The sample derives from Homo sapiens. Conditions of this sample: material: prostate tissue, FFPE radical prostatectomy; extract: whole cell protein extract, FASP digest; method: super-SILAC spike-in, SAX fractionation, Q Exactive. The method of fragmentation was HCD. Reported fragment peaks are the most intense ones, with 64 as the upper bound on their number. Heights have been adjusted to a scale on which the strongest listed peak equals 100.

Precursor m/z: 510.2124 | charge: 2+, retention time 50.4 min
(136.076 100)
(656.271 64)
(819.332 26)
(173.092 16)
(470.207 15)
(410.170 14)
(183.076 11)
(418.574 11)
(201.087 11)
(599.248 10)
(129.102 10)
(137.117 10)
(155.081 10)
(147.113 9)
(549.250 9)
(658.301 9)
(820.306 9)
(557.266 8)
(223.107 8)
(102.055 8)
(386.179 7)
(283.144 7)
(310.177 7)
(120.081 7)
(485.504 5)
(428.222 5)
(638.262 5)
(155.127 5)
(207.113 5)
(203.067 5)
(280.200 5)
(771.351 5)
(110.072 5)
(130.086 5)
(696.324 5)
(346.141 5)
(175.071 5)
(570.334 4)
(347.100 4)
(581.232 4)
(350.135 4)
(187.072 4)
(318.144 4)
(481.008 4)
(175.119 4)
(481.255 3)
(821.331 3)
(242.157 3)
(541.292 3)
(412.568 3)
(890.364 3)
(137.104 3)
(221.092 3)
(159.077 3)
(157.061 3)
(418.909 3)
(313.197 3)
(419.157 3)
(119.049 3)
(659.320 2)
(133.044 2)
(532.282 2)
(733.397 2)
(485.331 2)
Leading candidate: EAYGEC[Carbamidomethyl]YK
Confidence: secure, 99%
Not ruled out: none close
Mods: carbamidomethylation on C6
Formula: C44H62N10O16S
Calculated monoisotopic mass: 1018.4066 Da
Matched intensity: 63%
From protein: Collagen alpha-2(VI) chain (COL6A2, P12110)
Organism: Homo sapiens
Fragment assignments: 102.055: a1+; 129.102: y1-H2O+; 130.086: y1-NH3+; 133.044: Imm-C(cam); 136.076: Imm-Y; 147.113: y1+; 159.077: int. GE-CO; 173.092: a2+; 183.076: b2-H2O+; 187.072: int. GE; 201.087: b2+; 221.092: int. YG; 310.177: y2+; 346.141: b3-H2O+; 347.100: int. GEC[Carbamidomethyl]; 350.135: int. YGE; 410.170: y6++; 470.207: y3+; 581.232: y4-H2O+; 599.248: y4+; 638.262: y5-H2O+; 656.271: y5+; 819.332: y6+; 890.364: y7+